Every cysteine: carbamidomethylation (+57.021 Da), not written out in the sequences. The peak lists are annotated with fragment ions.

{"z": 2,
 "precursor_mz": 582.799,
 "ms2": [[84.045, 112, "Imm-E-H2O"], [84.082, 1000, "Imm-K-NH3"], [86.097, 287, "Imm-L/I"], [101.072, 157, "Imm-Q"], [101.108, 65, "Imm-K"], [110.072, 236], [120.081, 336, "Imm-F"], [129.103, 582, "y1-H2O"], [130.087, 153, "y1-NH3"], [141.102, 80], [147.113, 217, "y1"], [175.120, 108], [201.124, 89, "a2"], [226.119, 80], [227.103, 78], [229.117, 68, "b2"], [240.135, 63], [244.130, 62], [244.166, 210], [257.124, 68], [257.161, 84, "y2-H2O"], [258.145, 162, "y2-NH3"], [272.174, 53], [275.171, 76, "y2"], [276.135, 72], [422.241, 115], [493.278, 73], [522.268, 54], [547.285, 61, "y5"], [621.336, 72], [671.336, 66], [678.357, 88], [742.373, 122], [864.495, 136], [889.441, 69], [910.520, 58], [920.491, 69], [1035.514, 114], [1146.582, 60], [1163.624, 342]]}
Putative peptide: VEFEISQGQK (0.90)
Formula: C51H81N13O18; Matched intensity: 57%; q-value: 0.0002; Species: Streptomyces rimosus; Neutral mass: 1163.583 Da

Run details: Source species: Streptomyces rimosus subsp. rimosus. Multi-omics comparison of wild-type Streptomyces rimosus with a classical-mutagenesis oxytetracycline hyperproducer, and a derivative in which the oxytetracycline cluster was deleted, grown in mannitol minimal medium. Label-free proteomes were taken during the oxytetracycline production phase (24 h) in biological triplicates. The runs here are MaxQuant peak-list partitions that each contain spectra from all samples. Experimental condition: material: cells. Proteolytic enzyme: trypsin. Instrument | Q Exactive HF. The peak lists were processed by MaxQuant, which moves fragments of known charge to their 1+ m/z.